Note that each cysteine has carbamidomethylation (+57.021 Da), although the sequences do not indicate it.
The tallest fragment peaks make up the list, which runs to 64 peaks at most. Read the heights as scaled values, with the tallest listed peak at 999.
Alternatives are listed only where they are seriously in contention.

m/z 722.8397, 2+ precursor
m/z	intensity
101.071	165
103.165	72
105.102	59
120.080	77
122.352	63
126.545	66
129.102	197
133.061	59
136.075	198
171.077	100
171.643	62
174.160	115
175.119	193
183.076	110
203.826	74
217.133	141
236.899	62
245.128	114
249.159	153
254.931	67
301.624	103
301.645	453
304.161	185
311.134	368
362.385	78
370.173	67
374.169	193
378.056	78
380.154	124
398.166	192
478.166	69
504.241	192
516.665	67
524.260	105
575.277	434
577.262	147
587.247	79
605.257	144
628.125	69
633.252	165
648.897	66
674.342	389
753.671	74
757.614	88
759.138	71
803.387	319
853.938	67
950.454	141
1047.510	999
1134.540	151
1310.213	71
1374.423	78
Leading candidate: (-17.03)-QAQSPFEVAAEER
Match probability: 0.99
Formula: C62H93N17O23
Calculated monoisotopic mass: 1443.6630 Da
Mass error: +1.3 ppm
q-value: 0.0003
Ions assigned: 175.119 y1; 304.161 y2; 504.241 y4; 575.277 y5; 674.342 y6; 803.387 y7; 950.454 y8; 1047.510 y9; 524.260 y9++; 1134.540 y10; 183.076 b2; 311.134 b3; 398.166 b4; 380.154 b4-H2O; 370.173 a4; 217.133 int PF-CO; 245.128 int PF; 374.169 int PFE; 101.071 imm(Q); 120.080 imm(F)

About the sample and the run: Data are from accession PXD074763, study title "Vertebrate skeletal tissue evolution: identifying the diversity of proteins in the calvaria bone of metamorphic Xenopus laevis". Sample species: Xenopus laevis. Sample conditions: material: calvaria bone (frontoparietal); time: stage NF60 (metamorphic tadpole). Enzymatic digestion was performed using trypsin. Acquisition instrument: Q Exactive HF-X. The software merged each recognised isotope cluster into one peak at charge 1.